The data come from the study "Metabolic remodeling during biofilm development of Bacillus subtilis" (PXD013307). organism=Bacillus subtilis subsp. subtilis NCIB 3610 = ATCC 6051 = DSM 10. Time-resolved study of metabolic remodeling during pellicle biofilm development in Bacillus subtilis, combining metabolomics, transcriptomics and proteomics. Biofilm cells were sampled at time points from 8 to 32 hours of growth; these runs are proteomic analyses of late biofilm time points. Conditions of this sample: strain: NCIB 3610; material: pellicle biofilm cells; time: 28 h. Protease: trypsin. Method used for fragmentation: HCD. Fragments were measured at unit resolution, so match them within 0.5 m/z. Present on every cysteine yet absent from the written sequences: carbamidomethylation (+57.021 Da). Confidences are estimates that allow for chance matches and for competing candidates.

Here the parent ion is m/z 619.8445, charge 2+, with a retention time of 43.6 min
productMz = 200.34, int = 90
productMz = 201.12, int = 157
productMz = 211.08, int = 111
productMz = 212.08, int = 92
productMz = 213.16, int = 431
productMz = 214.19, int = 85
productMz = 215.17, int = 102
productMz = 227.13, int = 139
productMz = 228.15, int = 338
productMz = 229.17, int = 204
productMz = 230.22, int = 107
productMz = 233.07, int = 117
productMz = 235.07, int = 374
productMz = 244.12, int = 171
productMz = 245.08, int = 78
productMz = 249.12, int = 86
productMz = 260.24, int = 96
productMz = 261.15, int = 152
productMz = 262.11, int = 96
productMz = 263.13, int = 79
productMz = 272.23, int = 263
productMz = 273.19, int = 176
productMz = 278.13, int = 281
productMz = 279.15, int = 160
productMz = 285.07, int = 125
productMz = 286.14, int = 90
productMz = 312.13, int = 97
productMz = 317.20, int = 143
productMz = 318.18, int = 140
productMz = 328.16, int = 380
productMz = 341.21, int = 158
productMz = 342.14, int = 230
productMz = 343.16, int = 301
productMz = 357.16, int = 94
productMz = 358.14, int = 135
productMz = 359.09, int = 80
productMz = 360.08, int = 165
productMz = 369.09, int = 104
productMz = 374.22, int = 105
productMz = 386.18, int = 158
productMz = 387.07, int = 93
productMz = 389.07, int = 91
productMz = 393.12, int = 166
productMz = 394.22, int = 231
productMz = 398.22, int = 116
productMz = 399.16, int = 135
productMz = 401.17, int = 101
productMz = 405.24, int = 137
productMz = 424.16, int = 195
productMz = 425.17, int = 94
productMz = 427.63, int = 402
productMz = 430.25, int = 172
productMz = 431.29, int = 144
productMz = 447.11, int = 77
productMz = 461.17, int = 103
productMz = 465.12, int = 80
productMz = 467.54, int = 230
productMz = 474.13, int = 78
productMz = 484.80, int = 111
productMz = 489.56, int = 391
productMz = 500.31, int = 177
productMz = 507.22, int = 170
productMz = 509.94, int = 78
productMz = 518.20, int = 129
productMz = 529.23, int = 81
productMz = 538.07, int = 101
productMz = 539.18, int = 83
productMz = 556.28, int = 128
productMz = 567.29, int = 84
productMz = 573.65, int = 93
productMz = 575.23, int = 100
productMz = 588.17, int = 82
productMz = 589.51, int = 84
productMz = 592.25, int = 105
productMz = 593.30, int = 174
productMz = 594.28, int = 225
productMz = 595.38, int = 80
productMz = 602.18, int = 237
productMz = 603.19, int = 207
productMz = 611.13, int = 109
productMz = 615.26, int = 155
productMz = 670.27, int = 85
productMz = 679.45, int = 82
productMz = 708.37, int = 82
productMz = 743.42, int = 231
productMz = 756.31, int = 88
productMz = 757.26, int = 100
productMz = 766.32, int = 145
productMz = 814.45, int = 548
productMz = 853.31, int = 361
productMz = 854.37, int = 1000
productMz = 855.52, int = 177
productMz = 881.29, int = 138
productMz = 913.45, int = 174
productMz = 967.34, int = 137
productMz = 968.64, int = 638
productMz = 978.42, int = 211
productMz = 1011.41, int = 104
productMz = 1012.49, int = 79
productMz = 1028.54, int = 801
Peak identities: a3 at 244.12 | y2 at 260.24 | b3 at 272.23 | y3 at 317.20 | a4 at 358.14 | b4-NH3 at 369.09 | b4 at 386.18 | y7++ at 427.63 | y4 at 430.25 | y5 at 593.30 | parent-H2O++ at 611.13 | y6 at 756.31 | y7 at 853.31 | y8 at 967.34
Top hit: TGINPYYLGLK (prob. 90%)
Formula: C59H91N13O16 | Theoretical neutral mass: 1237.6707 Da | Precursor error: +3.0 ppm | Intensity explained: 14% | Backbone bonds with an ion: 7 of 10 | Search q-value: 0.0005 | Protein: Stage V sporulation protein R (spoVR, P37875) | Protein positions: 296-306 | Taxon: Bacillus subtilis